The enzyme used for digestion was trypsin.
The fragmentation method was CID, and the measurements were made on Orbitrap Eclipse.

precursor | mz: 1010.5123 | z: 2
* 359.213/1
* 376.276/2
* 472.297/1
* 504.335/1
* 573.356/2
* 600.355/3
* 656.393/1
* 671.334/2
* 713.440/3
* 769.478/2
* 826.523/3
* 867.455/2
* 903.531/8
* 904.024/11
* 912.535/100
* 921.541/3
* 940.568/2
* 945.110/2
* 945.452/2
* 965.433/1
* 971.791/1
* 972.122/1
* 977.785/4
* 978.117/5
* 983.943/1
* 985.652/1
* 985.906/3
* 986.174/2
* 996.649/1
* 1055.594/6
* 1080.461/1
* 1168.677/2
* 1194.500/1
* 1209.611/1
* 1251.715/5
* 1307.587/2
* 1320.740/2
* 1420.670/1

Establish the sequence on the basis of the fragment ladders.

Charge 2+ and m/z 1010.5123 put the neutral mass of the precursor at 2019.010 Da.

y ions read from the C-terminal end; the starting point is water plus a proton (19.018):
y1 376.276: +357.258 = K(+229.16)
y2 504.335: +128.059 = Q
y3 671.334: +166.999 = S(+79.97)
y5 965.433: +294.099 = possibly F + M(+15.99), or M + Y (order not shown)
y6 1080.461: +115.028 = D
y7 1194.500: +114.039 = N
y8 1307.587: +113.087 = L/I
y9 1420.670: +113.083 = L/I
Subtracting the last y ion from MH+: 599.35 = residues not identified by this step

With a proton (1.007) as the starting point, the b ladder from the N-terminus reads:
b1 359.213: +358.206 = E with the terminal +229.16
b2 472.297: +113.084 = L/I
b3 600.355: +128.058 = Q
b4 713.440: +113.085 = L/I
b5 826.523: +113.083 = L/I
b6 940.568: +114.045 = N
b7 1055.594: +115.026 = D
b8 1168.677: +113.083 = L/I

Given the precursor mass, the b ion at 1168.677 and the y ion at 671.334 break bonds that are 181.01 apart: T(+79.97)

The spectrum is assigned to (+229.16)-EIQILNDLT(+79.97)S(+79.97)QK(+229.16), calculated mass 2019.010 Da. The steps do not tell L from I, so the letters chosen there are not shown by the ladders.

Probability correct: 99%
Assignments:
| m/z | ion |
|---|---|
| 359.213 | b1 |
| 376.276 | y1 |
| 472.297 | b2 |
| 504.335 | y2 |
| 573.356 | y3-H3PO4 |
| 600.355 | b3 |
| 671.334 | y3 |
| 713.440 | b4 |
| 826.523 | b5 |
| 867.455 | y5-H3PO4 |
| 940.568 | b6 |
| 965.433 | y5 |
| 1055.594 | b7 |
| 1080.461 | y6 |
| 1168.677 | b8 |
| 1194.500 | y7 |
| 1209.611 | y8-H3PO4 |
| 1251.715 | b9-H3PO4 |
| 1307.587 | y8 |
| 1420.670 | y9 |